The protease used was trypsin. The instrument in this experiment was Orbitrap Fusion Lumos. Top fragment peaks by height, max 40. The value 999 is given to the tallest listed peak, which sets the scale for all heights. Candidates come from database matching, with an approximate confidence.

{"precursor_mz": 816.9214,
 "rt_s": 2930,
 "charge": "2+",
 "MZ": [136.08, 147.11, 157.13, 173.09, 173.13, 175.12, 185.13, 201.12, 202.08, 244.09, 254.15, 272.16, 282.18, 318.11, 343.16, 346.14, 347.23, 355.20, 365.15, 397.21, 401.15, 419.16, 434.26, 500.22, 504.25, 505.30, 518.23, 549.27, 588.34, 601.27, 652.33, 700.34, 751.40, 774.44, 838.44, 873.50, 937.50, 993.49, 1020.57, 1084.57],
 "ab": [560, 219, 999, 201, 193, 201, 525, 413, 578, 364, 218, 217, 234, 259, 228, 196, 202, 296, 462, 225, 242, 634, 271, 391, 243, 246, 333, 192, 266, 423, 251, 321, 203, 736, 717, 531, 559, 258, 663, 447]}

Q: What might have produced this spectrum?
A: AISNYFVSVM[+15.9949]ASSLK, 99%

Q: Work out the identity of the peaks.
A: 147.11 -> y1+, 347.23 -> y3+, 434.26 -> y4+, 505.30 -> y5+, 652.33 -> y6+, 751.40 -> y7+, 838.44 -> y8+, 937.50 -> y9+, 1084.57 -> y10+, 185.13 -> b2+, 272.16 -> b3+, 549.27 -> b5+, 588.34 -> y6-CH4SO+, 774.44 -> y8-CH4SO+, 873.50 -> y9-CH4SO+, 1020.57 -> y10-CH4SO+, 254.15 -> b3-H2O+, 157.13 -> a2+, 365.15 -> int. SNY, 136.08 -> imm. Y

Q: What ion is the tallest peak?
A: Identity of m/z 157.13: a2+ - the first 2 residues (AI), charge 1+, minus CO.

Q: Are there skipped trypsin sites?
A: It has none.